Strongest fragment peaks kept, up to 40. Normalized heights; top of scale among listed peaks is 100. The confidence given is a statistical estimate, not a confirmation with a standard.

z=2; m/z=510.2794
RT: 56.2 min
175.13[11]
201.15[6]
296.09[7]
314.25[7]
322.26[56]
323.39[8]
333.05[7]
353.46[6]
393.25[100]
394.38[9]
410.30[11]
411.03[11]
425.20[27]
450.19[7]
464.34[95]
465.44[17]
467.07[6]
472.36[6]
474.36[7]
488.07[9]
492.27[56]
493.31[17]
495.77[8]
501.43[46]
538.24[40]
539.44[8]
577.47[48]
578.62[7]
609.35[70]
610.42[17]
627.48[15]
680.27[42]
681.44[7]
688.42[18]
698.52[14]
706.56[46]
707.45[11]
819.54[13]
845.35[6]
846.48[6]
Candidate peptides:
1. EAIELAAFR	99%
Elemental formula: C46H74N12O14
Calculated mass: 1018.5447 Da
Intensity explained: 72%
Protein: Malonyl CoA-acyl carrier protein transacylase (SAMN02745229_03180, A0A1M6BLF8)
Residues: 107-115
Neutral mass: 1018.544 Da
Interpreted peaks: {"y1": 175.13, "b2": 201.15, "b3-18": 296.09, "b3": 314.25, "y2": 322.26, "y3": 393.25, "y3 iso1": 394.38, "y7^2": 410.30, "b4-18": 425.20, "y4": 464.34, "y4 iso1": 465.44, "precursor-18^2": 501.43, "y5": 577.47, "y5 iso1": 578.62, "b6-18": 609.35, "b6-18 iso1": 610.42, "b6": 627.48, "y6-18": 688.42, "b7": 698.52, "y6": 706.56, "y6 iso1": 707.45, "y7": 819.54, "b8": 845.35}

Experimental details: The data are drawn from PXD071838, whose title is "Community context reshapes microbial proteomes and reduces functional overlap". Pellets sonicated, supernatant proteins enriched with StrataClean beads; SDS-PAGE lanes cut and in-gel digested (pairwise pellets: S-Trap plus basic pH RP fractionation). C18 nanoLC 100 min gradient, CID on LTQ Orbitrap, Orbitrap Velos Pro or Orbitrap Elite. Proteolytic enzyme: trypsin. Fragmentation | CID. Fragment masses are of low resolution, good to about 0.5 m/z.